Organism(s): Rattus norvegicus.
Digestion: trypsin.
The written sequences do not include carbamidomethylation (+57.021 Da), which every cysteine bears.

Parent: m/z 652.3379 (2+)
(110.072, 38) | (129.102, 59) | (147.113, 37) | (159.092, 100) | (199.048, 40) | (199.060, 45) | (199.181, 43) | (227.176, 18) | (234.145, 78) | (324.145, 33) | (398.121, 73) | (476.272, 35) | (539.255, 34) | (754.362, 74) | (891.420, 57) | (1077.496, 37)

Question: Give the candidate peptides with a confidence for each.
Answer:
  LLWHYDLESK | 0.99

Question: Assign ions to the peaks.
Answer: {"159.092": "immonium W", "234.145": "y2", "754.362": "y6", "129.102": "y1-H2O", "891.420": "y7", "199.181": "a2", "110.072": "immonium H", "147.113": "y1", "1077.496": "y8", "476.272": "y4", "539.255": "y8²⁺", "324.145": "int WH", "227.176": "b2"}